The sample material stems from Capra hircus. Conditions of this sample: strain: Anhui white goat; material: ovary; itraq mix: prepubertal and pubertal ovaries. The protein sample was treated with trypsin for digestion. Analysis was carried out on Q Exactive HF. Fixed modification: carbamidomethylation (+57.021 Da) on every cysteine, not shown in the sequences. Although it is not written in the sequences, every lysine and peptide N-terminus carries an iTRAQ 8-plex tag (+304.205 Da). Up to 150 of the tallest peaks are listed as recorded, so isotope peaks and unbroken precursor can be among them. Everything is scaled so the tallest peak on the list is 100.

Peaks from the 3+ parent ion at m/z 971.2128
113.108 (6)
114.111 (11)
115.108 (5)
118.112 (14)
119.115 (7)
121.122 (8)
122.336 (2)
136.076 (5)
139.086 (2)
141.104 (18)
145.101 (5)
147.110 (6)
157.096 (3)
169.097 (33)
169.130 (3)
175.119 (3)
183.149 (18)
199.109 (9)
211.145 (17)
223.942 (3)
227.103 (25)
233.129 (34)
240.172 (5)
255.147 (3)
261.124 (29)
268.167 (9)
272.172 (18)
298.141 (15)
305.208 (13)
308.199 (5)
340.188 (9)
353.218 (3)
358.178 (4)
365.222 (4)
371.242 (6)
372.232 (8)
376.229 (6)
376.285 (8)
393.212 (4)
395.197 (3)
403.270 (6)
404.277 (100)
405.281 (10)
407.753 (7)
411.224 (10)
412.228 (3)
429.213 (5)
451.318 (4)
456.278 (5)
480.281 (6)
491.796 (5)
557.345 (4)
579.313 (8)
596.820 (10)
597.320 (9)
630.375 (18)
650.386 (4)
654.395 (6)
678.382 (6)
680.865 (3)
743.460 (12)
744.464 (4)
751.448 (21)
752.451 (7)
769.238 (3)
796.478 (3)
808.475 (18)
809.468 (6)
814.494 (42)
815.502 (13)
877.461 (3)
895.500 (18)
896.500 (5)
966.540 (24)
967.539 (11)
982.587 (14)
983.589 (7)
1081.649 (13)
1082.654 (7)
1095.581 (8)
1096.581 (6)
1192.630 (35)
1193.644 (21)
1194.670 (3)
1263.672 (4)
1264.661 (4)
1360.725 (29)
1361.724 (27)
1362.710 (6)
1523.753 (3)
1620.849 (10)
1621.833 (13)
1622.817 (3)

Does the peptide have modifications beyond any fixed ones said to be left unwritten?
No.

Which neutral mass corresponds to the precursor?
2910.617 Da, calculated as (m/z − 1.00728) × 3.

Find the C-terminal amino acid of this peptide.
Arginine, i.e. R.

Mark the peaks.
175.119 y1 +R | 272.172 y2 +P | 371.242 y3 +V | 557.345 y5 +SV | 654.395 y6 +P | 751.448 y7 +P | 376.229 y7++ | 808.475 y8 +G | 895.500 y9 +S | 966.540 y10 +A | 1095.581 y11 +E | 1192.630 y12 +P | 596.820 y12++ | 1263.672 y13 +A | 1360.725 y14 +P | 680.865 y14++ | 1620.849 y16 +PY | 404.277 b1 +V | 630.375 b3 +PE | 743.460 b4 +L | 814.494 b5 +A | 982.587 b7 +PA | 1081.649 b8 +V | 255.147 y2-NH3 | 796.478 b5-H2O | 376.285 a1 | 141.104 internal AP-CO | 169.097 internal AP | 183.149 internal PL-CO | 199.109 internal PE-CO | 211.145 internal PL | 227.103 internal PE | 233.129 internal PY-CO | 261.124 internal PY | 268.167 internal PAV | 298.141 internal APE | 308.199 internal PLP | 340.188 internal PEL | 353.218 internal LAPA | 358.178 internal PYP | 365.222 internal PAVP | 395.197 internal PAPE | 411.224 internal PELA | 429.213 internal PYPA | 480.281 internal PPSVV | 579.313 internal PELAPA | 136.076 Y immonium | 113.108 reporter | 114.111 reporter | 115.108 reporter | 118.112 reporter | 119.115 reporter | 121.122 reporter | 405.281 b1 13C | 412.228 internal PELA 13C | 597.320 y12++ 13C | 744.464 b4 13C | 752.451 y7 13C | 815.502 b5 13C | 896.500 y9 13C | 967.539 y10 13C | 983.589 b7 13C | 1082.654 b8 13C | 1096.581 y11 13C | 1193.644 y12 13C | 1361.724 y14 13C

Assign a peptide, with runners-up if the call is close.
VPELAPAVPLPYPAPEASGPPSVVPR (0.99)

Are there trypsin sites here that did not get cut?
Missed sites: 0.

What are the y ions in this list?
y1, y2, y3, y5, y6, y7, y8, y9, y10, y11, y12, y13, y14 and y16.

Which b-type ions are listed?
b1, b3, b4, b5, b7 and b8.

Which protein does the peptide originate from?
VPS37B subunit of ESCRT-I (VPS37B, A0A452F130), residues 182 to 207.